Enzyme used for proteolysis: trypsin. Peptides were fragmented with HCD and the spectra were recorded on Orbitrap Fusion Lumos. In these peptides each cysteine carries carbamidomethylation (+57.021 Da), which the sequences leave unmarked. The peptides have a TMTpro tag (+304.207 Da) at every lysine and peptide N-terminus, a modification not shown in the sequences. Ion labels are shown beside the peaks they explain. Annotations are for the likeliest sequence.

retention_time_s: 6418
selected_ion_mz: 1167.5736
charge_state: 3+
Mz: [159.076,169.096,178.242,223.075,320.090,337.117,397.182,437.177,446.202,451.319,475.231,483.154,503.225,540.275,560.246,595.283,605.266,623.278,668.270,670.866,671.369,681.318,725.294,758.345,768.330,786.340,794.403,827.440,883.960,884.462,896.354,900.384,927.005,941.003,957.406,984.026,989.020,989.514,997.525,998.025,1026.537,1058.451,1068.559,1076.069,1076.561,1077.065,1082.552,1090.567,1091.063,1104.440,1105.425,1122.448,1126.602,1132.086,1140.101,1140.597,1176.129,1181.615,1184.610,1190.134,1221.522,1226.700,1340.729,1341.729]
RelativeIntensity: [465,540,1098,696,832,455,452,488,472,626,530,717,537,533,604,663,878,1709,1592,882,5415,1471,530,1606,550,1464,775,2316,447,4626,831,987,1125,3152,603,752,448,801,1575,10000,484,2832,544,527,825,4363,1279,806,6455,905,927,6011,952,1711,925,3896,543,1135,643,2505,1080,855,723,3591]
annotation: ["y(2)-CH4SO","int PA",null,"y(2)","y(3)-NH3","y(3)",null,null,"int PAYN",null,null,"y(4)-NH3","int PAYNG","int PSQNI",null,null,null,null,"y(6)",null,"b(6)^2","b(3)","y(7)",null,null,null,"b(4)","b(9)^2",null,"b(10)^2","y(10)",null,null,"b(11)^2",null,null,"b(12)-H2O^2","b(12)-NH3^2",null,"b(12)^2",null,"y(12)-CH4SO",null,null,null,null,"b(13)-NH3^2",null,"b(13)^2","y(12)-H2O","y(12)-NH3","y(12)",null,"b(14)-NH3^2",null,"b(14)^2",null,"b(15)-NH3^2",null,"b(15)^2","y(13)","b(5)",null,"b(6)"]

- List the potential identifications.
  TCDIKDPSQNINWVVPEGGGGPAYNGM[Oxidation] - 0.99

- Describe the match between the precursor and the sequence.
  With a calculated m/z of 1167.5739, the error comes to -0.2 ppm.

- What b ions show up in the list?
  b3, b4, b5, b6, b9, b10, b11, b12, b13, b14 and b15.